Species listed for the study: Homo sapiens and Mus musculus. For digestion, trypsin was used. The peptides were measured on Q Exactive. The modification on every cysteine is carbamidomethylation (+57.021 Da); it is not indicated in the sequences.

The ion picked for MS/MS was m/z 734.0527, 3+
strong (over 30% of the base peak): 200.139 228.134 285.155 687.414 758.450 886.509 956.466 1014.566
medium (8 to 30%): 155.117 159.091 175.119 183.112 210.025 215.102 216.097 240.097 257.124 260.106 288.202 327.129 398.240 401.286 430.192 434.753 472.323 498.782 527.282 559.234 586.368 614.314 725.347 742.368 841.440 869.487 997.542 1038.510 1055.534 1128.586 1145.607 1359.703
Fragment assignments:
y1	175.12
y2	288.20
y3	401.29
y4	472.32
y5	586.37
y6	687.41
y7	758.45
y8	886.51
y9	1014.57
y10	1145.61
y12	1359.70
b2	228.13
b3	285.16
b4	398.24
b5	527.28
b6	614.31
b7	742.37
b8	841.44
b9	956.47
b10	1055.53
y8-NH3	869.49
y8-H2O^2	434.75
y9-NH3	997.54
y9-H2O^2	498.78
y10-NH3	1128.59
b7-NH3	725.35
b10-NH3	1038.51
a2	200.14
int(VD)	215.10
int(SQ)	216.10
int(QQ)	257.12
int(MQ)	260.11
int(SQVD)	430.19
Hits: {"NLGIESQVDVMQQATNAILR": 0.99}
PTMs: none; Elemental formula: C92H158N28O32S; Calculated monoisotopic mass: 2199.1318 Da; Matched intensity: 91%; Cleavages seen: 18 of 19; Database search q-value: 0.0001; From protein: Probable ATP-dependent RNA helicase DDX46 (Ddx46, Q569Z5); Organism: Mus musculus; Measured neutral mass: 2199.136 Da; Residues the ladder does not order: N1-L2